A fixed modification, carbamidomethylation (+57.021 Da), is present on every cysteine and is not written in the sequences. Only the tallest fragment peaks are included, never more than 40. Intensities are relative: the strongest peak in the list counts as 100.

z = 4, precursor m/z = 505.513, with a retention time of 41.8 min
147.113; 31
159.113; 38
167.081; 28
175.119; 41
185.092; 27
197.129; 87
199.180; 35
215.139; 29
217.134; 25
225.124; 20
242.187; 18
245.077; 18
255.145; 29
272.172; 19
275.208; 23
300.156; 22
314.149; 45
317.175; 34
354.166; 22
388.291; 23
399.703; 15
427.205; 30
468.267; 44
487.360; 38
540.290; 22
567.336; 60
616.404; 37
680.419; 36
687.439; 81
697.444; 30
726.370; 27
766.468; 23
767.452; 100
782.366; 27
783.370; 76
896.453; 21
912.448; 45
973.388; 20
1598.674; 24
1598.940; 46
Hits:
1. ELEMQTKDEEVAEVLKK: very likely, 90%
Calculated monoisotopic mass: 2018.0242 Da
Bond coverage: 6 of 16
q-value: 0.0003
Neutral mass: 2018.023 Da
Stretches of unproven order: E1-V11
Labelled peaks:
* 147.113 = y(1)
* 275.208 = y(2)
* 388.291 = y(3)
* 487.360 = y(4)
* 616.404 = y(5)
* 687.439 = y(6)
* 225.124 = b(2)-H2O
* 354.166 = b(3)-H2O
* 215.139 = a(2)
* 300.156 = int EVA

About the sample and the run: Species of origin: Schistosoma mansoni. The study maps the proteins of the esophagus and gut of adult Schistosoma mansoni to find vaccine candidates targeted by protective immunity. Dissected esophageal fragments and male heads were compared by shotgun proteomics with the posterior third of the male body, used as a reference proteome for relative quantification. Enzymatic digestion was performed using trypsin.